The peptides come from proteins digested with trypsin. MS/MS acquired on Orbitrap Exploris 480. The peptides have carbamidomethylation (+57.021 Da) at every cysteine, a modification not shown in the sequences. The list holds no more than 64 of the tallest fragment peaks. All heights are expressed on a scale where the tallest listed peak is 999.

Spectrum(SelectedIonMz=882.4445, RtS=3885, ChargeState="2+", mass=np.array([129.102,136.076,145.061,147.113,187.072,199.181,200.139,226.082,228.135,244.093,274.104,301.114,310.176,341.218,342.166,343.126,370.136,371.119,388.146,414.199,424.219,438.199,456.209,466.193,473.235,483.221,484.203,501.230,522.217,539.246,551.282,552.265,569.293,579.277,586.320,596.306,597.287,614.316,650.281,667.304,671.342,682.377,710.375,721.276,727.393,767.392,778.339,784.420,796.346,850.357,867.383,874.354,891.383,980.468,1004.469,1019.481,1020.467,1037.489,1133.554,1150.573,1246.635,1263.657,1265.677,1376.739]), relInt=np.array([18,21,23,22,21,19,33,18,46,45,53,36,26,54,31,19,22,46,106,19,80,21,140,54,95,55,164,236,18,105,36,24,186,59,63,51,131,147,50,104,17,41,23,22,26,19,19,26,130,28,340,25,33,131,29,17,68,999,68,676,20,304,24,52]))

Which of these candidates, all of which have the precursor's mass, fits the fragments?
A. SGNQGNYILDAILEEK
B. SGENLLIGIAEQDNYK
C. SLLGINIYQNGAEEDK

Candidate B, SGENLLIGIAEQDNYK. The b and y ion matches total 3 for A, 19 for B and 1 for C.

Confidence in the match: almost certain, 99%
Identified fragments: y1-H2O at 129.102, imm. Y at 136.076, b2 at 145.061, y1 at 147.113, GE internal at 187.072, NL-CO internal at 200.139, EN-H2O internal at 226.082, NL internal at 228.135, EN internal at 244.093, b3 at 274.104, GEN internal at 301.114, y2 at 310.176, NLL internal at 341.218, b4-H2O at 370.136, b4-NH3 at 371.119, b4 at 388.146, GENL internal at 414.199, y3 at 424.219, a5 at 473.235, b5-H2O at 483.221, b5-NH3 at 484.203, b5 at 501.230, y4-NH3 at 522.217, y4 at 539.246, a6 at 586.320, b6-H2O at 596.306, b6-NH3 at 597.287, b6 at 614.316, y5-NH3 at 650.281, y5 at 667.304, b7-NH3 at 710.375, b7 at 727.393, b8-NH3 at 767.392, y6-H2O at 778.339, b8 at 784.420, y6 at 796.346, y7-NH3 at 850.357, y7 at 867.383, y8 at 980.468, y9-H2O at 1019.481, y9-NH3 at 1020.467, y9 at 1037.489, y10-NH3 at 1133.554, y10 at 1150.573, y11-NH3 at 1246.635, y11 at 1263.657, y12 at 1376.739